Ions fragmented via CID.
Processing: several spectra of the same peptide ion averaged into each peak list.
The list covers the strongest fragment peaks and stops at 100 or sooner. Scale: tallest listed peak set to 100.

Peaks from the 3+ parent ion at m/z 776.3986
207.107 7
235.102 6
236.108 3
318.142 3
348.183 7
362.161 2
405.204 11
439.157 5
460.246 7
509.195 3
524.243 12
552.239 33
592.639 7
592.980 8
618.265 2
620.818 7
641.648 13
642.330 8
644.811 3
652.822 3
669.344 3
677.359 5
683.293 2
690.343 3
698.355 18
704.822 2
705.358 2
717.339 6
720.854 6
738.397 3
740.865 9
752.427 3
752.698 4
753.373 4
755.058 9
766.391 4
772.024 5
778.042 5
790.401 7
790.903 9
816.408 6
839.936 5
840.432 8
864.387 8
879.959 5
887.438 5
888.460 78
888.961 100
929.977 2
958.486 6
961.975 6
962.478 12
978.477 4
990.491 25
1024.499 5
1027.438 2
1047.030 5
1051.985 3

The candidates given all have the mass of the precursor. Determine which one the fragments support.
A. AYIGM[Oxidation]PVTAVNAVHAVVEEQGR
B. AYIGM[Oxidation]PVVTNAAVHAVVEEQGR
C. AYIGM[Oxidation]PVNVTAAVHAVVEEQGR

Result: B, AYIGM[Oxidation]PVVTNAAVHAVVEEQGR.

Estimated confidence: firm
Identified fragments: 888.96 = y17++ isotope; 888.46 = y17++; 552.24 = b5+; 990.49 = y19++; 698.36 = y20+++; 524.24 = a5+; 962.48 = y18++ isotope; 405.20 = b4+; 740.87 = y14++; 790.90 = y15++ isotope; 755.06 = parent-CH4SO+++; 840.43 = y16++ isotope; 348.18 = b3+; 207.11 = a2+; 790.40 = y15++; 717.34 = y6+; 816.41 = y7+; 235.10 = b2+; 961.98 = y18++; 720.85 = b14++; 958.49 = y19-CH4SO++; 839.94 = y16++; 887.44 = y8+; 1047.03 = y20++; 1024.50 = y9+; 879.96 = y17-NH3++; 752.70 = y21+++; 690.34 = y13++; 318.14 = int. IGM[Oxidation]; 929.98 = y18-CH4SO++; 618.27 = y5+